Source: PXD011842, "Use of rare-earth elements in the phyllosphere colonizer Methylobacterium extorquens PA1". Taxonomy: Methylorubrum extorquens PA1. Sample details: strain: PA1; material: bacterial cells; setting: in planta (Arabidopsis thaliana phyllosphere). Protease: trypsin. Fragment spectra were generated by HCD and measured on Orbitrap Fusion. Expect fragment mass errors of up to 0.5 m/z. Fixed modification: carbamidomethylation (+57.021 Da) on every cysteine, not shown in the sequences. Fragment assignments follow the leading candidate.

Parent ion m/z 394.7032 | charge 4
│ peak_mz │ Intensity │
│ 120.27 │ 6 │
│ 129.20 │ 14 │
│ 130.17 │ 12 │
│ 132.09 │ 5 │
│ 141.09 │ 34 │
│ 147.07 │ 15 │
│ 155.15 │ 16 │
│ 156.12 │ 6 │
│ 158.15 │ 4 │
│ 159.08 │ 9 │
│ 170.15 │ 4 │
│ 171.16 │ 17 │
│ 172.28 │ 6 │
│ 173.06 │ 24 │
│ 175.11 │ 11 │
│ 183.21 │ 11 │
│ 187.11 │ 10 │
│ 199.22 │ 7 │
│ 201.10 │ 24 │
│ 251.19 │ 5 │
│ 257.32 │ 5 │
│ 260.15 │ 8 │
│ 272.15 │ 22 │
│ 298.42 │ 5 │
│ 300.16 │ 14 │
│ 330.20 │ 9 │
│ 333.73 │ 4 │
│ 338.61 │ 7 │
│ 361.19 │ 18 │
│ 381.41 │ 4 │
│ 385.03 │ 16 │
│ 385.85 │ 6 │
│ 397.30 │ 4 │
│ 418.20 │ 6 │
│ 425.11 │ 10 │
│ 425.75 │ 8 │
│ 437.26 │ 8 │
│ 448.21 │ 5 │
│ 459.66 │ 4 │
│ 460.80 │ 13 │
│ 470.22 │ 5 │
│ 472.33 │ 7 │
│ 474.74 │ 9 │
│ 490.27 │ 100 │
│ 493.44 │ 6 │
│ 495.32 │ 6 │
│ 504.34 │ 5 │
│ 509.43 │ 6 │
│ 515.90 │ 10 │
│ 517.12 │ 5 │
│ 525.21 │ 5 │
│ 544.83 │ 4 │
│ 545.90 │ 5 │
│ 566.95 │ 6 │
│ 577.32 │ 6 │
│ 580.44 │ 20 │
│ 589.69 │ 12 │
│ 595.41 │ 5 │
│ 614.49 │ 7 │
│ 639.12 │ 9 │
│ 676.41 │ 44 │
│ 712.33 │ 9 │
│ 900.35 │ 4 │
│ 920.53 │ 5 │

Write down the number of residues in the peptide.
13 residues.

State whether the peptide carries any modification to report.
None to report.

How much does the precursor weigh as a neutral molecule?
The expression (m/z − 1.00728) × 4 evaluates to 1574.784 Da.

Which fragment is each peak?
y1-H2O+ = 129.20, y1+ = 147.07, Imm-W = 159.08, a2+ = 173.06, b2-H2O+ = 183.21, b2+ = 201.10, y2+ = 260.15, a3+ = 272.15, b3+ = 300.16, y3+ = 397.30, y6++ = 425.11, y7++ = 460.80, y8-H2O++ = 515.90, y9-H2O++ = 580.44, y9++ = 589.69, y10++ = 639.12, y5+ = 712.33, y7+ = 920.53

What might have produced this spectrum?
{"AEVVEQAHEWHLK": 0.99}

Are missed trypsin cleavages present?
No.

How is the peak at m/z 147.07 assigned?
Ion y1+ is the peak at m/z 147.07: the last residue (K), charge 1+.

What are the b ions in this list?
b2 and b3.

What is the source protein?
Isobutyryl-CoA dehydrogenase (ibd2, Q8RM51), residues 194 to 206 (not unique: other genes encoding it, 2).